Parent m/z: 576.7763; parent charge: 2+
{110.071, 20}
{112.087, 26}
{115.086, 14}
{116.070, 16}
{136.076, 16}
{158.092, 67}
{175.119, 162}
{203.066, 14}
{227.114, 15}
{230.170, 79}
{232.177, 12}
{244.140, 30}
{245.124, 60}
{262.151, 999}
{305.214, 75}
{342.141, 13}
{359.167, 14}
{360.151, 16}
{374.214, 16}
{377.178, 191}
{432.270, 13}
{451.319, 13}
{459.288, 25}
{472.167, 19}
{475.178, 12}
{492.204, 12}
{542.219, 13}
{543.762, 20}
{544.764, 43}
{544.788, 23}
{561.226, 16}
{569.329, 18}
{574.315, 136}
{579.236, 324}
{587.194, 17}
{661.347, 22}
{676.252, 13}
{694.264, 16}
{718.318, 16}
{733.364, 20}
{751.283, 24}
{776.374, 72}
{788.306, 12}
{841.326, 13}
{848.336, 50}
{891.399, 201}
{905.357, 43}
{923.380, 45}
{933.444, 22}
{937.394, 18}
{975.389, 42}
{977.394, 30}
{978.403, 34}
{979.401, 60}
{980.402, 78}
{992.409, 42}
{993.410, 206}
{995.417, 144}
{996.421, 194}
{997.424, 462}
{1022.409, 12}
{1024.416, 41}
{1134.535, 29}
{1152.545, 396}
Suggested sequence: (+304.21)-PGDSDDSR
Posterior probability: 99%
Alternative assignments: none
Chemical formula: C39[13C]7H74N12[15N]2O20 | Explained intensity: 59% | Organism: Mus musculus | Neutral mass: 1151.538 Da
Fragment ions:
{110.071, 20} "?"
{112.087, 26} "immonium R-NH3"
{115.086, 14} "?"
{116.070, 16} "?"
{136.076, 16} "?"
{158.092, 67} "y1-NH3"
{175.119, 162} "y1"
{203.066, 14} "internal-DS"
{227.114, 15} "?"
{230.170, 79} "?"
{232.177, 12} "?"
{244.140, 30} "y2-H2O"
{245.124, 60} "y2-NH3"
{262.151, 999} "y2"
{305.214, 75} "tag ion"
{342.141, 13} "?"
{359.167, 14} "y3-H2O"
{360.151, 16} "y3-NH3"
{374.214, 16} "?"
{377.178, 191} "y3"
{432.270, 13} "?"
{451.319, 13} "?"
{459.288, 25} "b2"
{472.167, 19} "?"
{475.178, 12} "y4-NH3"
{492.204, 12} "y4"
{542.219, 13} "?"
{543.762, 20} "?"
{544.764, 43} "?"
{544.788, 23} "?"
{561.226, 16} "y5-H2O"
{569.329, 18} "?"
{574.315, 136} "b3"
{579.236, 324} "y5"
{587.194, 17} "?"
{661.347, 22} "b4"
{676.252, 13} "y6-H2O"
{694.264, 16} "y6"
{718.318, 16} "?"
{733.364, 20} "?"
{751.283, 24} "y7"
{776.374, 72} "b5"
{788.306, 12} "?"
{841.326, 13} "?"
{848.336, 50} "?"
{891.399, 201} "b6"
{905.357, 43} "?"
{923.380, 45} "?"
{933.444, 22} "?"
{937.394, 18} "?"
{975.389, 42} "?"
{977.394, 30} "?"
{978.403, 34} "?"
{979.401, 60} "?"
{980.402, 78} "?"
{992.409, 42} "?"
{993.410, 206} "?"
{995.417, 144} "?"
{996.421, 194} "?"
{997.424, 462} "?"
{1022.409, 12} "?"
{1024.416, 41} "?"
{1134.535, 29} "?"
{1152.545, 396} "parent"

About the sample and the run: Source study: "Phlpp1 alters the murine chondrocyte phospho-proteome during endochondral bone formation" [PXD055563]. Species sampled: Mus musculus. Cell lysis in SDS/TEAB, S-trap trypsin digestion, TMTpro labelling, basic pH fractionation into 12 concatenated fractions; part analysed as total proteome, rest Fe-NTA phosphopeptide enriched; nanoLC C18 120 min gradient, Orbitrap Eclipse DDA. The sample: material: chondrocytes; extract: total protein (unenriched); fraction: 06. Enzyme: trypsin.